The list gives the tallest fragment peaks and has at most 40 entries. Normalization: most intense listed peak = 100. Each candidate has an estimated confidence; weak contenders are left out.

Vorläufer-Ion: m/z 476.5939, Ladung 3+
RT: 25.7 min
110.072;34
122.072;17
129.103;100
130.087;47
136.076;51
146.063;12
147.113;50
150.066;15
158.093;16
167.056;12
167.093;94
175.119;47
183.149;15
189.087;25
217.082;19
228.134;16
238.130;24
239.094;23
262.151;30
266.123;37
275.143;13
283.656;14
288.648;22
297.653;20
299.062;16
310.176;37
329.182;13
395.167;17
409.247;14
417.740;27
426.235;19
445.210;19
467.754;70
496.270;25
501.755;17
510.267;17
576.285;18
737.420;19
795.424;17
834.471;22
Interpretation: H[Carbamidomethyl]AEKAPTNIVYK
ID confidence: low, 60%
Next best: [Carbamidomethyl]-HAEKAPTNIVYK (very low, 15%)
Localization is not certain.
Measured neutral mass: 1426.760 Da
Annotation under the best match: 147.113 -> y1; 310.176 -> y2; 409.247 -> y3; 737.420 -> y6; 834.471 -> y7; 417.740 -> y7++; 266.123 -> b2; 395.167 -> b3; 297.653 -> b5++; 510.267 -> b9++; 129.103 -> y1-H2O; 130.087 -> y1-NH3; 576.285 -> b5-H2O; 288.648 -> b5-H2O++; 445.210 -> b8-NH3++; 501.755 -> b9-NH3++; 167.093 -> a1; 238.130 -> a2; 228.134 -> int NI; 329.182 -> int AEK; 426.235 -> int EKAP; 110.072 -> immonium H; 136.076 -> immonium Y

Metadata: Origin (species): Homo sapiens. The sample: strain: HepG2; material: cells; genotype: overexpression of Flag/SBP-tagged PHF2; extract: anti-Flag affinity pull-down; treatment: bait: Flag/SBP-PHF2. The enzyme used for digestion was trypsin. Precursors were fragmented using HCD; instrument: Q Exactive.